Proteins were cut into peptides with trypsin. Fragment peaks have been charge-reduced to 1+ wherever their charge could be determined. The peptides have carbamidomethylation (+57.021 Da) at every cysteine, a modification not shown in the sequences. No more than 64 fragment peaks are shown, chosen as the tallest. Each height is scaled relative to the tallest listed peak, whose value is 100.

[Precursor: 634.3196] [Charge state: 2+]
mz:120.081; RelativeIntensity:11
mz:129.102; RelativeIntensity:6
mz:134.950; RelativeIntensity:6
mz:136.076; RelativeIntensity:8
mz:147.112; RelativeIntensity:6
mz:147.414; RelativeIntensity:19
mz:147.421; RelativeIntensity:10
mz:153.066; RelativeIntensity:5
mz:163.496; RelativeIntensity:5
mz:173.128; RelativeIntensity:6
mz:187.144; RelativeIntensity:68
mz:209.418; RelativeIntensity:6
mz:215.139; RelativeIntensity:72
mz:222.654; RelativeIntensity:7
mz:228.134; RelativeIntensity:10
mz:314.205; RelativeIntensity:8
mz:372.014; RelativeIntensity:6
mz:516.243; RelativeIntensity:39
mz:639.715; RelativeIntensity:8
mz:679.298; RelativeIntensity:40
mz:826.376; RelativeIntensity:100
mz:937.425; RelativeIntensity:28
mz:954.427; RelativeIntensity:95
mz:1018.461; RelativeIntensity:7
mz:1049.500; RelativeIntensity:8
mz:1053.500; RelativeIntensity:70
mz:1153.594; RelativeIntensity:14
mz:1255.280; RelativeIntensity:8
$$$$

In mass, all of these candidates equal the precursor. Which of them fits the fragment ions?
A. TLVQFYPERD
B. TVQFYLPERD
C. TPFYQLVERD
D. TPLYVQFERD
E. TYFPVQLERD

Select A (TLVQFYPERD). b and y ions matched to peaks: 7 for A, 1 for B, 0 for C, 0 for D and 0 for E.

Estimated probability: 99%
Annotation:
imm(F)	120.081
imm(Y)	136.076
a2	187.144
b2	215.139
int. VQ	228.134
b3	314.205
y4	516.243
y5	679.298
y6	826.376
y7	954.427
y8	1053.500